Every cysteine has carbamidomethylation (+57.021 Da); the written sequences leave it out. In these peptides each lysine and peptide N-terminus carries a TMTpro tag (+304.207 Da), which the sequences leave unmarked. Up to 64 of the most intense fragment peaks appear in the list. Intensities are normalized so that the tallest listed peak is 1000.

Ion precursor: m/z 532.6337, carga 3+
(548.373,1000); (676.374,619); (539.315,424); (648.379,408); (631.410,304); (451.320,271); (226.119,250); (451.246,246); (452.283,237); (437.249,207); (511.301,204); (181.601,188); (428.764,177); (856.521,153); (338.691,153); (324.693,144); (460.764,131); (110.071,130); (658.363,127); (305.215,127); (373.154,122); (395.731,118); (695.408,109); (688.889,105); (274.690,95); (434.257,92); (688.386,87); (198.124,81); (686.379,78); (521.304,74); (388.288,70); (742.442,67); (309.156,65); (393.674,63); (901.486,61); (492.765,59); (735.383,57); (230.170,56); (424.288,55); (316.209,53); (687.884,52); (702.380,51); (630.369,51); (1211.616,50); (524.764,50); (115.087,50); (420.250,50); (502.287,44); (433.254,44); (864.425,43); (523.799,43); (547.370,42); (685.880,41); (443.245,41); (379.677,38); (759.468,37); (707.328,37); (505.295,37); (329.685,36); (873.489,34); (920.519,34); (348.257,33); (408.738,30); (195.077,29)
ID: FSHPQM[Oxidation]PK 0.99
Chemical formula: C60[13C]14H116N14[15N]4O18S
Backbone bonds with an ion: 6 of 7
Measured neutral mass: 1594.879 Da
Order not shown by the fragments: P4-Q5
Matched peaks: 451.320 y1, 548.373 y2, 274.690 y2²⁺, 695.408 y3, 920.519 y5, 460.764 y5²⁺, 452.283 b1, 539.315 b2, 676.374 b3, 338.691 b3²⁺, 901.486 b5, 451.246 b5²⁺, 524.764 b6²⁺, 631.410 y3-CH4SO, 759.468 y4-CH4SO, 856.521 y5-CH4SO, 428.764 y5-CH4SO²⁺, 521.304 b2-H2O, 658.363 b3-H2O, 329.685 b3-H2O²⁺, 424.288 a1, 648.379 a3, 873.489 a5, 511.301 p-CH4SO³⁺, 198.124 internal PQ-CO, 226.119 internal PQ, 373.154 internal PQM[Oxidation], 110.071 imm(H), 305.215 whole tag

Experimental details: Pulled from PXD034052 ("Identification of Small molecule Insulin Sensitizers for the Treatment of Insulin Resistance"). This sample is of Mus musculus origin. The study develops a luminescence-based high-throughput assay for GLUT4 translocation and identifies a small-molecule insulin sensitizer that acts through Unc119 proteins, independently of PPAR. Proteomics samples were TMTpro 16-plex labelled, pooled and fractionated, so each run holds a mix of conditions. Conditions of this sample: multiplex: pooled TMTpro-16plex channels of mixed experimental conditions. Proteolysis was carried out with trypsin. Acquisition: HCD on Orbitrap Eclipse.